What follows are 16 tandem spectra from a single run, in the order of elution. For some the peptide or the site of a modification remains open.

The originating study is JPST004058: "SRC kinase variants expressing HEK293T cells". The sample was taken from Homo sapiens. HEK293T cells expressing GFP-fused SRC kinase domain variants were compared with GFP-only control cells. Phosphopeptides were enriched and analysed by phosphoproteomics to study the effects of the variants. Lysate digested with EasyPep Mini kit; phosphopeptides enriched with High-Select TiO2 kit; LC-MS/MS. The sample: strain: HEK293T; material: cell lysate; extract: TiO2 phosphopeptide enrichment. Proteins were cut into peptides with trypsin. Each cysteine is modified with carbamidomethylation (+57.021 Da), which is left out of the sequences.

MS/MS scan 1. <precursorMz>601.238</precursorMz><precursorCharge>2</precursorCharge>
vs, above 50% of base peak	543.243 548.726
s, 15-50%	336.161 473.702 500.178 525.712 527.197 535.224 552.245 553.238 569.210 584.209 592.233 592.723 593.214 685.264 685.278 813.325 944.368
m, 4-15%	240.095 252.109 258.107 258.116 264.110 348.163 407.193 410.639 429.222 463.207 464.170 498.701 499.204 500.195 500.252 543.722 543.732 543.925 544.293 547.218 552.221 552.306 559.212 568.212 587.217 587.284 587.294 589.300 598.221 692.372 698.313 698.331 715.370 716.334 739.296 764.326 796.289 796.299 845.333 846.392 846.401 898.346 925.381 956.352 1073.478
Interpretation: QEMQSAGS[+79.9663]QR
Reliability: secure
Modifications: phosphorylation on S8 | Explained intensity: 31%
Annotated peaks:
592.233,prec-H2O^2+
592.723,prec-NH3^2+
552.245,prec-H3PO4^2+
500.178,b4-NH3
527.197,y4
813.325,y7
685.264,y6
944.368,y8
846.392,y8-H3PO4
796.299,y7-NH3
240.095,b2-H2O
429.222,y4-H3PO4
587.217,b5-NH3
500.252,y5-H3PO4
258.107,b2
464.170,y8-NH3^2+
499.204,b4-H2O
587.294,y6-H3PO4

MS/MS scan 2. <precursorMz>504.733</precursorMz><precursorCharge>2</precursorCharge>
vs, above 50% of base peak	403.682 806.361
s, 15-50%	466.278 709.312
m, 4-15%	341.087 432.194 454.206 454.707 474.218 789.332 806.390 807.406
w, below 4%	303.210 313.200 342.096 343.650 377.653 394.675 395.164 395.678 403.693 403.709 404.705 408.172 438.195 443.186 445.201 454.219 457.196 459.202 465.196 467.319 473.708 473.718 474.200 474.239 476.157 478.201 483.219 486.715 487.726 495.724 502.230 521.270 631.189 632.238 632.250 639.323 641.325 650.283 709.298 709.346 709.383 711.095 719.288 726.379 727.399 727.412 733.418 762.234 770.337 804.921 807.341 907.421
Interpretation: TTPY[+79.9663]YKR
Reliability: probable
Lower-ranked matches: TTPYY[+79.9663]KR [outside chance]
Modifications: phosphorylation on Y4 | Explained intensity: 72%
Annotated peaks (first sequence):
806.361,y5
403.682,y5^2+
709.312,y4
466.278,y3
789.332,y5-NH3
454.707,y6^2+ isotope
341.087,internal-PY[+79.9663]
454.206,y6^2+
303.210,y2
445.201,y6-H2O^2+
632.250,internal-PY[+79.9663]YK
395.164,y5-NH3^2+
495.724,prec-H2O^2+
907.421,y6

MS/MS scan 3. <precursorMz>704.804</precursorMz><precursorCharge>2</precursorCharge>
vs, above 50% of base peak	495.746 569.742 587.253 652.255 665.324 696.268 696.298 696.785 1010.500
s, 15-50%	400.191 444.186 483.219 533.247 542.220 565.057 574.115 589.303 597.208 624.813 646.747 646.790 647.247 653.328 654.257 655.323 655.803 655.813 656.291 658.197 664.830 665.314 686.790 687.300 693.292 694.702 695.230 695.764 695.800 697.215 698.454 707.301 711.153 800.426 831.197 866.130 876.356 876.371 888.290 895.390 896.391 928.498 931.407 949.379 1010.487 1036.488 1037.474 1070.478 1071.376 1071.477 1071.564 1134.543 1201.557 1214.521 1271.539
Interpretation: HGSGPPSSGGGLY[+79.9663]R
Reliability: probable
Modifications: phosphorylation on Y13 | Explained intensity: 16%
Annotated peaks:
696.298,prec-NH3^2+
533.247,b6
876.356,y8
695.800,prec-H2O^2+
707.301,b8
655.813,prec-H3PO4^2+
1071.477,y10 isotope
1271.539,y13
1070.478,y10
1214.521,y12

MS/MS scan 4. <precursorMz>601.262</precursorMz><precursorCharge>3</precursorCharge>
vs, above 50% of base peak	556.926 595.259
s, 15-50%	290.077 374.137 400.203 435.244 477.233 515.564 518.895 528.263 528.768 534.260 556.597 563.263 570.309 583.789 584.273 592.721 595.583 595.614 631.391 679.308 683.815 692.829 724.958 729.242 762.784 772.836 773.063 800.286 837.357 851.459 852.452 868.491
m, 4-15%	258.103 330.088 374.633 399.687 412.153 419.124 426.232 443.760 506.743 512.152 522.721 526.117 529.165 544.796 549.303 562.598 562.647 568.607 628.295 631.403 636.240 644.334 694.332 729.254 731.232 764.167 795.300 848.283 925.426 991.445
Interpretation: QECEAEASS[+79.9663]VKNELK
Reliability: uncertain
Lower-ranked matches: QECEAEAS[+79.9663]SVKNELK [outside chance]
Annotated peaks (first sequence):
595.259,prec-H2O^3+
772.836,y13^2+
800.286,b7-H2O
692.829,y12^2+
528.768,y9^2+ isotope
762.784,b13-H2O^2+
683.815,y12-H2O^2+
584.273,y10-NH3^2+
837.357,y14^2+
528.263,y9^2+
595.583,prec-NH3^3+
729.254,b6-H2O
568.607,prec-H3PO4^3+
628.295,y11^2+
443.760,y8-H3PO4^2+
258.103,b2
529.165,b4-H2O
419.124,internal-ECE

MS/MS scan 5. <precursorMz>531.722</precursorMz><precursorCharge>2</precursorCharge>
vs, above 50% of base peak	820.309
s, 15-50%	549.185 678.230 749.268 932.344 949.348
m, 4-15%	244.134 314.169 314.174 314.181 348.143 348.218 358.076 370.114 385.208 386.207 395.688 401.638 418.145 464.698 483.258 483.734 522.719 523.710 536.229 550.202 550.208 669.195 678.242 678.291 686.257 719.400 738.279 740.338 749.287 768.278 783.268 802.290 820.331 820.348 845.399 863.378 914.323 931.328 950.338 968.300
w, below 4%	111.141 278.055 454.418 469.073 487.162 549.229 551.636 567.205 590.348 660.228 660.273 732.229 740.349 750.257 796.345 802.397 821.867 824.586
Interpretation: LEAAEMY[+79.9663]R
Reliability: secure
Modifications: phosphorylation on Y7 | Explained intensity: 50%
Annotated peaks:
820.309,y6
749.268,y5
949.348,y7
549.185,y3
678.230,y4
418.145,y2
802.290,y6-H2O
314.169,b3
522.719,prec-H2O^2+
931.328,y7-H2O
385.208,b4
660.228,y4-H2O
732.229,y5-NH3

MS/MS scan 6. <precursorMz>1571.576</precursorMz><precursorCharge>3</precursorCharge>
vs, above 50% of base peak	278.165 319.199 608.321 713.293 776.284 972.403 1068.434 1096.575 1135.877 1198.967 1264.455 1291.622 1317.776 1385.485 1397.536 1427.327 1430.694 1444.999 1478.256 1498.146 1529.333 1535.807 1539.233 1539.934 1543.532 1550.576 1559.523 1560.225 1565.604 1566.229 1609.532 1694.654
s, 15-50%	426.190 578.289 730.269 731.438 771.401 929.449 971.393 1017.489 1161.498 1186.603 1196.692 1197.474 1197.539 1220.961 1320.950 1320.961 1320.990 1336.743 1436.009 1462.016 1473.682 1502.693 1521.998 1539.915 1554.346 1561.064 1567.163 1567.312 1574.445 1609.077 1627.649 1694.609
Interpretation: VEEEPEEEPEETAEDTTEDTEQDEDEEM[+15.9949]DVGT[+79.9663]DEEEETAK
Reliability: outside chance
Lower-ranked matches: VEEEPEEEPEETAEDTTEDTEQDEDEEM[+15.9949]DVGTDEEEET[+79.9663]AK [outside chance]
Annotated peaks (first sequence):
713.293,b6
1543.532,y26^2+
1068.434,b9
1565.604,prec-H2O^3+
319.199,y3
1385.485,y12-NH3
971.393,b8
1197.474,b10
1627.649,b14

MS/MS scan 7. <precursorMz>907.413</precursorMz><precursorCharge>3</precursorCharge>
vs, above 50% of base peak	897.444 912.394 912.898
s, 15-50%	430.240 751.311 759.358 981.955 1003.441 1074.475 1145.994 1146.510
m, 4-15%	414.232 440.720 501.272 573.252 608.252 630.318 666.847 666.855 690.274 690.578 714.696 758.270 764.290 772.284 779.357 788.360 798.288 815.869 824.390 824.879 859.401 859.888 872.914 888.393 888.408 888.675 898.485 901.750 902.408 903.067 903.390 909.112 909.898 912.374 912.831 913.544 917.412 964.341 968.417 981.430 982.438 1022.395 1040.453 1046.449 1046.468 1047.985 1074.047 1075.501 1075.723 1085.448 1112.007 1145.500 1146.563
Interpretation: IRGPEESQPPQLY[+79.9663]AADEEEAPGTR
Reliability: probable
Modifications: phosphorylation on Y13 | Explained intensity: 61%
Annotated peaks:
912.898,y16^2+ isotope
897.444,b8
912.394,y16^2+
1145.994,b20^2+
430.240,y4
759.358,y7
1074.475,y10
1003.441,y9
751.311,y13^2+
501.272,y5
630.318,y6
859.401,b15^2+
666.847,b12^2+
888.408,y8
903.390,y16-H2O^2+
981.430,b17^2+
1145.500,y11
788.360,b13^2+
779.357,b13-H2O^2+
573.252,y11^2+

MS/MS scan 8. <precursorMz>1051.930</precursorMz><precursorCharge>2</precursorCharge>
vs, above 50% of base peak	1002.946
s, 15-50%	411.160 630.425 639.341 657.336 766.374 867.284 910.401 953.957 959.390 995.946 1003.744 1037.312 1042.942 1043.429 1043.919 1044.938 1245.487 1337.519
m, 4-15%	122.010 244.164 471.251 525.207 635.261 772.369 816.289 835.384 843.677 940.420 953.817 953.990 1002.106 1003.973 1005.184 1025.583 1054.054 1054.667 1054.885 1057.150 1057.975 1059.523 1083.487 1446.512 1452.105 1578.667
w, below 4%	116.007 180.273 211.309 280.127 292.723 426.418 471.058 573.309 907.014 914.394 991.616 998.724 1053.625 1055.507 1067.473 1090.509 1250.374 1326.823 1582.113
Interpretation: NATLAWDSSHSS[+79.9663]IQNS[+79.9663]PK
Reliability: favoured
Lower-ranked matches: NATLAWDSSHS[+79.9663]SIQNS[+79.9663]PK [outside chance]; NATLAWDS[+79.9663]SHSSIQNS[+79.9663]PK [outside chance]; NATLAWDSS[+79.9663]HSSIQNS[+79.9663]PK [outside chance]
Annotated peaks (first sequence):
1002.946,prec-H3PO4^2+
657.336,b6
959.390,y16^2+
1337.519,b12
1042.942,prec-H2O^2+
1043.429,prec-NH3^2+
910.401,y16-H3PO4^2+
411.160,y3
244.164,y2
471.251,b5
772.369,b7
1578.667,b14
835.384,y7-H3PO4
1083.487,b10
1446.512,y12
525.207,y4
635.261,y5-H2O

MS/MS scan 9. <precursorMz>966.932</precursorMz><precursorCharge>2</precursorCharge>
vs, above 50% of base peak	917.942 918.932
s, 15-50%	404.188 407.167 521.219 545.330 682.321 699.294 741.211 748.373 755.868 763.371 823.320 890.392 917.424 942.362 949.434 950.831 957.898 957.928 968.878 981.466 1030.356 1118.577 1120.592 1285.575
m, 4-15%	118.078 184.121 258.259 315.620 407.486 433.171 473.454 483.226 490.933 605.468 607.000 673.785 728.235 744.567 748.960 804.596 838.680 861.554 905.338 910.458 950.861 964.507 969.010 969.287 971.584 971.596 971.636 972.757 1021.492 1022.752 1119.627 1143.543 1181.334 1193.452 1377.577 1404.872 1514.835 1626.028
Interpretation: GPST[+79.9663]PKS[+79.9663]PGASNFSTLPK
Reliability: favoured
Lower-ranked matches: GPS[+79.9663]TPKS[+79.9663]PGASNFSTLPK [outside chance]
Annotated peaks (first sequence):
917.942,prec-H3PO4^2+
957.928,prec-H2O^2+
755.868,y14^2+
1118.577,y11
545.330,y5
1285.575,y12
964.507,y9
1377.577,b14-H3PO4

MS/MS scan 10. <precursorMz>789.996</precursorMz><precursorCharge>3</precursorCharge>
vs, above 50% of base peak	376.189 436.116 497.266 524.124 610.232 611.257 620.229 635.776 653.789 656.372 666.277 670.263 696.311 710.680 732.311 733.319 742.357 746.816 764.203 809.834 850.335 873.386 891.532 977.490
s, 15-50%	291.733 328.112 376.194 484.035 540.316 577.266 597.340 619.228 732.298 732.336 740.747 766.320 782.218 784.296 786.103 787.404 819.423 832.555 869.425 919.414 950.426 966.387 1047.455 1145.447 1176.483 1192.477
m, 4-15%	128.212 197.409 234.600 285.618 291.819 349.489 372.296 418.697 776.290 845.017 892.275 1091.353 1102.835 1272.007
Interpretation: VLQAQGSS[+79.9663]DPEEESVLY[+79.9663]SNR
Reliability: favoured
Lower-ranked matches: VLQAQGS[+79.9663]SDPEEESVLY[+79.9663]SNR [outside chance]
Annotated peaks (first sequence):
732.311,y5
376.194,y3
966.387,b9
1176.483,y9
1192.477,b11
1047.455,y8
597.340,b6
540.316,b5
619.228,y4

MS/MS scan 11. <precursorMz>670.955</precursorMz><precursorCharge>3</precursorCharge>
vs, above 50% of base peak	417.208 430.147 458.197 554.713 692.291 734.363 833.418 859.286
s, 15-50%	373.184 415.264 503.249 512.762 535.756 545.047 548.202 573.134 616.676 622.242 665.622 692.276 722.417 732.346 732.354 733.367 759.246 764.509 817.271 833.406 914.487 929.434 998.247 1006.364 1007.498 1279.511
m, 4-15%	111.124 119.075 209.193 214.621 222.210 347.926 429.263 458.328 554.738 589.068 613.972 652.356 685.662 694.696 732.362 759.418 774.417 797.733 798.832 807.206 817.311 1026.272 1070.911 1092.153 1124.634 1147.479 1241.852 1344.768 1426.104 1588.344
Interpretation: REDGGY[+79.9663]TFTATPEDFPK
Reliability: probable
Modifications: phosphorylation on Y6 | Explained intensity: 32%
Annotated peaks:
430.147,b7^2+
859.286,b7
417.208,y7^2+
458.197,b4
833.406,y7
373.184,a3
503.249,y9^2+
1006.364,b8
732.354,y6
1279.511,b11

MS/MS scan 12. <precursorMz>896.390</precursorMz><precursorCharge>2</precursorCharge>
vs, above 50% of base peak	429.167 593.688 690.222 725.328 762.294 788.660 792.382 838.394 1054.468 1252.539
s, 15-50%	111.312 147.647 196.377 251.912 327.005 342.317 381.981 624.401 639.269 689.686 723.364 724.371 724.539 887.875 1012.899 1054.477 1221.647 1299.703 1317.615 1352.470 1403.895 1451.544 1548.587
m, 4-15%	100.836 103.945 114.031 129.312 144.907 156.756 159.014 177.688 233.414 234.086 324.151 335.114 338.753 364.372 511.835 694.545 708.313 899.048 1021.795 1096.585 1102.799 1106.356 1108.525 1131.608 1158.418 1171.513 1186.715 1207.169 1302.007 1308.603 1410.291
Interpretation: GGLLTS[+79.9663]EEDSGFSTSPK
Reliability: outside chance
Lower-ranked matches: GGLLTSEEDSGFSTS[+79.9663]PK [outside chance]; GGLLT[+79.9663]SEEDSGFSTSPK [outside chance]; GGLLTSEEDS[+79.9663]GFSTSPK [outside chance]
Annotated peaks (first sequence):
1054.468,y10
1252.539,y12-H3PO4
792.382,y8-H2O
723.364,y7
1451.544,y13
1548.587,b15
887.875,prec-NH3^2+

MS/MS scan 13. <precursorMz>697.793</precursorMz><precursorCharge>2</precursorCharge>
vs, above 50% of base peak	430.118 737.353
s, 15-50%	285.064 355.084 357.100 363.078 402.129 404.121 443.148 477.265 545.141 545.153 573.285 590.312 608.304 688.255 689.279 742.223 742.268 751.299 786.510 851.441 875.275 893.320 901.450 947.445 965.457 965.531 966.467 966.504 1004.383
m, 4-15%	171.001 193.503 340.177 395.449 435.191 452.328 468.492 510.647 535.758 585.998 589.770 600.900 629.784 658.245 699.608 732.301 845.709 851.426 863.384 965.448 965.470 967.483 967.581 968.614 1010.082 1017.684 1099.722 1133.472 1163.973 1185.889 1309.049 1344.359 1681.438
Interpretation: Y[+79.9663]WDLM[+15.9949]NLSEK
Reliability: probable
Modifications: phosphorylation on Y1 and oxidation on M5 | Explained intensity: 28%
Annotated peaks:
430.118,b2
737.353,y6
689.279,prec-NH3^2+
590.312,y5
545.141,b3
947.445,y8-H2O
573.285,y5-NH3
965.457,y8

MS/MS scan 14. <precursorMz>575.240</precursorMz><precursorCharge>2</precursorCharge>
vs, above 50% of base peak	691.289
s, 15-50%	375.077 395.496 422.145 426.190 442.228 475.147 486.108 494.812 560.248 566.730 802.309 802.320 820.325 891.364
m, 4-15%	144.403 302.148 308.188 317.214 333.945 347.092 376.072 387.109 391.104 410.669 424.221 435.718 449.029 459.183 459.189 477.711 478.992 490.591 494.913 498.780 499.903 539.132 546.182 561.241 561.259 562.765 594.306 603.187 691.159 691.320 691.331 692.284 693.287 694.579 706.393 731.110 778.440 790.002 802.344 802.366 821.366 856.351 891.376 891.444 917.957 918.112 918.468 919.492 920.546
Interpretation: [-17.0265]-QFAEMY[+79.9663]VAK
Reliability: secure
Modifications: cyclisation to pyroglutamate on the N-terminus and phosphorylation on Y6 | Explained intensity: 34%
Annotated peaks:
691.289,y5
820.325,y6
560.248,y4
891.364,y7
802.320,y6-H2O
566.730,prec-NH3^2+
410.669,y6^2+
603.187,internal-EMY[+79.9663]V
317.214,y3
302.148,a3
459.189,b4

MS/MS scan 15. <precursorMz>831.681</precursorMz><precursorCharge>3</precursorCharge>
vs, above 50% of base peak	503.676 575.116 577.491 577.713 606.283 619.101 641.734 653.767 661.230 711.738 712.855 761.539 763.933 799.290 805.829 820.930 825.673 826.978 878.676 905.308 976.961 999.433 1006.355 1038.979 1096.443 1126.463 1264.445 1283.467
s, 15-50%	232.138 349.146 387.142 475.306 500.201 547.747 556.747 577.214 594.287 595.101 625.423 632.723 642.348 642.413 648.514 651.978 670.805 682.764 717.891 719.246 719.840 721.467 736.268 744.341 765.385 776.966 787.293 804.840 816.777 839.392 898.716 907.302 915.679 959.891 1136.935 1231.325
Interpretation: ENPSEEAQNLVEFTDEEGY[+79.9663]GR
Reliability: probable
Modifications: phosphorylation on Y19 | Explained intensity: 22%
Annotated peaks:
641.734,y10^2+
661.230,y5
1006.355,y8
905.308,y7
503.676,y8^2+
825.673,prec-H2O^3+
1264.445,y10-H2O
632.723,y10-H2O^2+
577.214,y9^2+
804.840,y13^2+
959.891,y16-H2O^2+
682.764,y11-NH3^2+
232.138,y2

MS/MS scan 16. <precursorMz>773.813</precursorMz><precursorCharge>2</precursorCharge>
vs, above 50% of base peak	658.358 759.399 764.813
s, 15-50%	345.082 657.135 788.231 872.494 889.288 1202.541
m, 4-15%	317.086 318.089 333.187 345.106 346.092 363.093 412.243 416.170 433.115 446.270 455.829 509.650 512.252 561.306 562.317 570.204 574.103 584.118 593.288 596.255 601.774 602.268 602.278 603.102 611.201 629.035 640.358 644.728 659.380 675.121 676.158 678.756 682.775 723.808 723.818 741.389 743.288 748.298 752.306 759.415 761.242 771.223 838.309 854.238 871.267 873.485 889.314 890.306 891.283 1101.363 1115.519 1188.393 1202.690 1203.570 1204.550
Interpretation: TY[+79.9663]SY[+79.9663]LTPDLWK
Reliability: probable
Modifications: phosphorylation on Y2 and phosphorylation on Y4 | Explained intensity: 59%
Annotated peaks:
658.358,y5
764.813,prec-H2O^2+
759.399,y6
788.231,b5
1202.541,y9
889.288,b6
657.135,b4-H2O
345.082,b2
872.494,y7
333.187,y2
602.278,y9^2+ isotope
871.267,b6-H2O
601.774,y9^2+
317.086,a2
512.252,internal-PDLW
1101.363,b8
640.358,y5-H2O
741.389,y6-H2O
1115.519,y8
446.270,y3
561.306,y4